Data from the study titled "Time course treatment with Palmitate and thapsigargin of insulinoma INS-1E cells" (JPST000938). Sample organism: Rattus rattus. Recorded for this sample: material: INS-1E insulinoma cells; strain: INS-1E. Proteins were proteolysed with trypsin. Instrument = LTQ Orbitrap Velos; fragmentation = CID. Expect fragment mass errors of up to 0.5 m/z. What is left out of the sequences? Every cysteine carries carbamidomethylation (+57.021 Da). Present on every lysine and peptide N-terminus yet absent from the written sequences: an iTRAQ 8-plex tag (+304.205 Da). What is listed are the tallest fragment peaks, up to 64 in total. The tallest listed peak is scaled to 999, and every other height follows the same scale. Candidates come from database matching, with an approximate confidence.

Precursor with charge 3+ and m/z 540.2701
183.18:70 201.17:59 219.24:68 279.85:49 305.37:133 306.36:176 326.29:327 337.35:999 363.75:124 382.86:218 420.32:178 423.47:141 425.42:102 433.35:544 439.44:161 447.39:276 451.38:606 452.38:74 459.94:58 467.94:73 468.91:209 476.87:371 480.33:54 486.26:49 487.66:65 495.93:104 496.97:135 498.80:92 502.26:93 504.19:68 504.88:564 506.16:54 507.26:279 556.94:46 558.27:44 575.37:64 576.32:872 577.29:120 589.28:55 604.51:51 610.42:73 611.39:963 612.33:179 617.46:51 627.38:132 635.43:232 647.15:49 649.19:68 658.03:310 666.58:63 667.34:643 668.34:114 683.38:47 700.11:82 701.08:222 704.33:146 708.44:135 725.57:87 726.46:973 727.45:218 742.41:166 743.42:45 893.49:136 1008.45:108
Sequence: DSCP(+15.99)LDCK
How sure: leaning
Other possibilities: n/a
Ions assigned: [(306.36, "y2++"), (363.75, "y3++"), (420.32, "b1 or y4++"), (433.35, "y1-H2O"), (447.39, "b5++"), (451.38, "y1"), (452.38, "y1 13C"), (467.94, "y5-H2O++"), (476.87, "y5++"), (495.93, "b6-H2O++"), (504.88, "b6++"), (507.26, "b2"), (556.94, "y6++"), (611.39, "y2"), (612.33, "y2 13C"), (667.34, "b3"), (668.34, "b3 13C"), (708.44, "y3-H2O"), (726.46, "y3"), (727.45, "y3 13C"), (893.49, "b5"), (1008.45, "b6")]